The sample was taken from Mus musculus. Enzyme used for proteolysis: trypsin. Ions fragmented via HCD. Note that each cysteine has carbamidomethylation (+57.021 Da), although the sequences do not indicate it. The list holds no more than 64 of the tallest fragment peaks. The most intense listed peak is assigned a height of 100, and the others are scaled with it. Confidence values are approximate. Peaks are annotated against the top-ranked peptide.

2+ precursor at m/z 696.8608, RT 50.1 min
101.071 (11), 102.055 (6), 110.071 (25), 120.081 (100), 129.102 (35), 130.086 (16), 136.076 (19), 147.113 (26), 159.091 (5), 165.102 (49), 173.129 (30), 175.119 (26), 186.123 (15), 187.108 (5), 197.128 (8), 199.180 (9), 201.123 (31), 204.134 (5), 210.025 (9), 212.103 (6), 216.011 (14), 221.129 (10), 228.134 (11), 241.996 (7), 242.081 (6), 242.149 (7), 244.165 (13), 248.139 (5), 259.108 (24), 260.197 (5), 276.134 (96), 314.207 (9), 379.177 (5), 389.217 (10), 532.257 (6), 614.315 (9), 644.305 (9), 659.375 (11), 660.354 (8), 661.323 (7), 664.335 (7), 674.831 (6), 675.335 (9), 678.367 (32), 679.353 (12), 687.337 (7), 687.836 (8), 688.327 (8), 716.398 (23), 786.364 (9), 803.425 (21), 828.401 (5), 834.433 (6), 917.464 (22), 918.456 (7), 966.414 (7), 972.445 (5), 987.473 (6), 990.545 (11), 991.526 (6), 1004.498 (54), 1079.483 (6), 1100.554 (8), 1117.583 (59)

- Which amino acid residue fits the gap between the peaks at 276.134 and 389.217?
  The gap amounts to 113.083; the matching residue is leucine or isoleucine (L/I) at residue mass 113.084.

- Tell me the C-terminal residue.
  K = lysine.

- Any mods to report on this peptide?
  None.

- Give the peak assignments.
  147.113: y1 +K
260.197: y2 +L
659.375: y6
716.398: y7 +G
803.425: y8 +S
917.464: y9 +N
1004.498: y10 +S
1117.583: y11 +L
276.134: b2 +FQ
389.217: b3 +L
129.102: y1-H2O
130.086: y1-NH3
987.473: y10-NH3
1100.554: y11-NH3
614.315: y12-H2O++
259.108: b2-NH3
248.139: a2
173.129: int. LS-CO
201.123: int. LS
212.103: int. PN
242.149: int. QL
101.071: imm. Q
120.081: imm. F

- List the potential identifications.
  FQLSNSGPNSTLK
Est. probability: 99%
Not ruled out: none found

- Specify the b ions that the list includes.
  b2 and b3.